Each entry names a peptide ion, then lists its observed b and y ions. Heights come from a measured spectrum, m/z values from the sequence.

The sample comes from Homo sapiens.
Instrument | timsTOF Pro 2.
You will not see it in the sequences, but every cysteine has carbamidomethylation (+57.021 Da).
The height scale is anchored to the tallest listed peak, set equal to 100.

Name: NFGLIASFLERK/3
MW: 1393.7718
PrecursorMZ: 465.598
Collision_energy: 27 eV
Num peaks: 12
390.224 100 y6^2+
425.743 57 y7^2+
432.257 61 y3
482.285 28 y8^2+
545.341 33 y4
567.338 69 y10^2+
616.345 72 b6
692.409 49 y5
779.441 50 y6
850.478 61 y7
963.562 31 y8
1133.668 36 y10

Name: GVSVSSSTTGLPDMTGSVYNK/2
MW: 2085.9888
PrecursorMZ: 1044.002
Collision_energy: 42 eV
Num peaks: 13
424.219 75 y3
430.230 10 b5
517.262 100 b6
523.287 80 y4
604.294 74 b7
667.341 85 y6
806.389 75 b9
976.495 59 b11
1014.456 58 y9
1111.509 49 y10
1224.593 58 y11
1281.614 8 y12
1382.662 54 y13

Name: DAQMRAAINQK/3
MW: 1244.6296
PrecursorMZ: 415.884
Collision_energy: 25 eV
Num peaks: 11
322.690 80 y6^2+
337.158 70 b6^2+
389.214 46 y3
466.261 68 y8^2+
502.298 35 y4
530.290 100 y9^2+
565.809 75 y10^2+
573.336 62 y5
644.373 50 y6
744.346 42 b7
971.473 38 b9

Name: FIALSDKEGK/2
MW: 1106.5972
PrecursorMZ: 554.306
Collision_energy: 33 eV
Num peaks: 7
332.197 58 b3
461.272 100 y4
576.299 47 y5
663.331 53 y6
776.415 72 y7
847.452 99 y8
960.536 71 y9

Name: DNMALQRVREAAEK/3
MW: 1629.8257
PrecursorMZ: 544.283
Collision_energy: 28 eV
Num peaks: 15
230.077 34 b2
276.155 27 y2
418.230 31 y4
432.155 24 b4
543.804 19 y9^2+
545.239 19 b5
600.346 17 y10^2+
635.865 47 y11^2+
642.828 29 b11^2+
678.346 61 b12^2+
701.385 100 y12^2+
703.373 31 y6
742.867 94 b13^2+
758.407 39 y13^2+
802.442 15 y7

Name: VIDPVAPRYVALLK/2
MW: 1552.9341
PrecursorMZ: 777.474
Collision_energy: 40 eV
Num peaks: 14
260.197 30 y2
373.281 69 y3
444.318 50 y4
524.308 30 b5
595.345 58 b6
959.604 37 y8
1030.641 72 y9
1110.631 62 b10
1129.709 76 y10
1181.668 78 b11
1226.762 35 y11
1294.752 46 b12
1341.789 100 y12
1407.836 66 b13

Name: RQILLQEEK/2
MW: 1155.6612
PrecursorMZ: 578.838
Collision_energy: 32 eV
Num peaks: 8
276.155 95 y2
405.198 73 y3
511.335 100 b4
624.419 70 b5
646.341 34 y5
752.478 93 b6
881.520 83 b7
1010.563 57 b8

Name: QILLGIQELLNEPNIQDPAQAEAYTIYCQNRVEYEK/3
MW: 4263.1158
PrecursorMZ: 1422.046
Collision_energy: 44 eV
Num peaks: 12
276.155 93 y2
568.261 98 y4
667.330 43 y5
883.414 48 y13^2+
1018.973 100 y16^2+
1167.047 79 y19^2+
1224.560 77 y20^2+
1225.563 61 y9
1288.590 92 y21^2+
1345.132 69 y22^2+
1450.680 52 y24^2+
1572.222 58 y26^2+

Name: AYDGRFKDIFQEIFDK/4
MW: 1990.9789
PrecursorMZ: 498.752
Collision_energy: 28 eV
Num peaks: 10
235.108 86 b2
409.208 95 y3
477.227 100 b8^2+
522.292 43 y4
533.769 96 b9^2+
607.304 62 b10^2+
651.335 53 y5
779.393 77 y6
838.421 60 b7
926.462 31 y7

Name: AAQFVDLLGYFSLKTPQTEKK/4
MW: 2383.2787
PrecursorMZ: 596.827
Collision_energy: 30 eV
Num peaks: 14
271.140 81 b3
517.277 82 b5
580.338 79 y10^2+
632.304 47 b6
653.872 81 y11^2+
730.409 64 y6
745.388 75 b7
763.914 100 y13^2+
777.422 48 b14^2+
820.456 22 y14^2+
831.457 67 y7
915.493 53 b9
959.552 69 y8
1159.668 75 y10

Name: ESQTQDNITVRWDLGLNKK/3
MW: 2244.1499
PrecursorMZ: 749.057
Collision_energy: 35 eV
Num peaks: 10
446.188 63 b4
502.335 68 y4
665.385 56 y11^2+
778.949 100 y13^2+
803.317 23 b7
836.462 87 y14^2+
900.492 79 y15^2+
951.016 65 y16^2+
1015.045 78 y17^2+
1058.561 26 y18^2+